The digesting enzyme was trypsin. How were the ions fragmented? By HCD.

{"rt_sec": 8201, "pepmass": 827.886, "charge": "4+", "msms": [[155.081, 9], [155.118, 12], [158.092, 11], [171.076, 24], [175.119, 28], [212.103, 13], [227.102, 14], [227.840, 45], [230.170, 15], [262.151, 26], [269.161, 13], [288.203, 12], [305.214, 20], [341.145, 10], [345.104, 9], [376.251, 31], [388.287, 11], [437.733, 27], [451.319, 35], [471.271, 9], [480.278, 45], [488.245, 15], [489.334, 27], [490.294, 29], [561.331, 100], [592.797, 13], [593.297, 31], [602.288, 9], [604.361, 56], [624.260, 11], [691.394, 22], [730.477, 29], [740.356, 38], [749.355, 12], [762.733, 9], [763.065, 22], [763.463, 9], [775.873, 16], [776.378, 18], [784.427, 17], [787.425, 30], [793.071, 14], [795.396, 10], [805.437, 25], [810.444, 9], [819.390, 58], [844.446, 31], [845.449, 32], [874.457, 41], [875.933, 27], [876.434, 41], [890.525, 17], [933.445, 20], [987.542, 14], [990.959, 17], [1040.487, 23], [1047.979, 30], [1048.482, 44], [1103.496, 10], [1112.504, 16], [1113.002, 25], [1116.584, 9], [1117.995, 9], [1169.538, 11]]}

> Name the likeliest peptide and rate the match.
[TMTpro]-ALDSNS[Phospho]LENDDLSAPGREPGHFNPESR, 0.99

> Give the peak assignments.
175.119 [y1 +R], 262.151 [y2 +S], 488.245 [y4 +PE], 602.288 [y5 +N], 749.355 [y6 +F], 1040.487 [y9 +PGH], 1169.538 [y10 +E], 740.356 [y13++ +PGR], 775.873 [y14++ +A], 819.390 [y15++ +S], 875.933 [y16++ +L], 933.445 [y17++ +D], 990.959 [y18++ +D], 1047.979 [y19++ +N], 1112.504 [y20++ +E], 376.251 [b1 +[TMTpro]-A], 489.334 [b2 +L], 604.361 [b3 +D], 691.394 [b4 +S], 805.437 [b5 +N], 158.092 [y1-NH3], 1103.496 [y20-H2O++], 787.425 [b5-H2O], 874.457 [b6-H3PO4], 987.542 [b7-H3PO4], 1116.584 [b8-H3PO4], 155.081 [int. PG], 212.103 [int. NP], 227.102 [int. EP], 341.145 [int. NPE], 345.104 [int. NDD], 305.214 [intact tag], 776.378 [y14++ isotope], 876.434 [y16++ isotope], 1048.482 [y19++ isotope], 1113.002 [y20++ isotope]

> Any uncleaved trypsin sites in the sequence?
Yes, 1; the enzyme did not cut after R17.